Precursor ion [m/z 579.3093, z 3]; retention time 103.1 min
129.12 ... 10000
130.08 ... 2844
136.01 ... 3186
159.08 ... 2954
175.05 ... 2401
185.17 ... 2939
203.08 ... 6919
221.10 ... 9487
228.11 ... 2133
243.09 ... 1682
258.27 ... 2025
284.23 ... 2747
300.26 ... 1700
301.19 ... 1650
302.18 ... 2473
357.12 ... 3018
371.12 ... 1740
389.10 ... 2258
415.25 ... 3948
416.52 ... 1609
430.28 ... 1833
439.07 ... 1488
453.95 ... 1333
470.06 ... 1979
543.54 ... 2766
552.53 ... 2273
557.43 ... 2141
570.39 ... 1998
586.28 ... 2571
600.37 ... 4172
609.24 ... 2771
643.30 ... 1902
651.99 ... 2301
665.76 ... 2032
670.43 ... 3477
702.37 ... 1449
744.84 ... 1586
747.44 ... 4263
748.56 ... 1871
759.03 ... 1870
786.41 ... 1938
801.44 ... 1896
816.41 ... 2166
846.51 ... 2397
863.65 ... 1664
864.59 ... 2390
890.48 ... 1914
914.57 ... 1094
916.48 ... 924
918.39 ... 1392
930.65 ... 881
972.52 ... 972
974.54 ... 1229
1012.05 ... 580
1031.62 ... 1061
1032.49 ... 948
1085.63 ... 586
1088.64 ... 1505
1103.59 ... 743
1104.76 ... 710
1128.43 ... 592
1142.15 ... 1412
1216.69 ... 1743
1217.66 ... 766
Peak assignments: y2 = 221.10; y8 = 890.48; b6 = 600.37; b7 = 747.44; b8 = 846.51; b9 = 974.54; b10 = 1103.59; b10++ = 552.53; b11 = 1216.69; b11++ = 609.24; b12++ = 665.76; b15++ = 816.41; y2-H2O = 203.08; y4-H2O = 389.10; b10-H2O = 1085.63; b10-H2O++ = 543.54; a4 = 430.28; b7 M+1 = 748.56; b11 M+1 = 1217.66
Candidate: KTDIAAFVKEILGEDS
Estimated probability: 0.99
Also possible: none
Modifications: none | Chemical formula: C77H126N18O27 | Error: +1.2 ppm | From protein: Dual specificity mitogen-activated protein kinase kinase 3 (MAP2K3, P46734)

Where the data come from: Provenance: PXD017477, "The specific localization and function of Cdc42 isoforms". This sample is of Homo sapiens origin. GFP-Trap pull-down from transfected HEK cell lysates, on-bead trypsin/LysC digestion, C18 StageTip desalting; nanoLC C18 50 cm, 100 min gradient, Orbitrap Fusion with HCD and ion-trap MS/MS; Sequest HT/Proteome Discoverer search results (.msf). Sample conditions: strain: HEK; material: cell lysate; extract: GFP-Trap immunoprecipitation, on-bead trypsin/LysC digest; time: 2 days after transfection. Proteins were digested with trypsin. MS2 spectra: HCD, acquired on Orbitrap Fusion. Expect fragment mass errors of up to 0.5 m/z.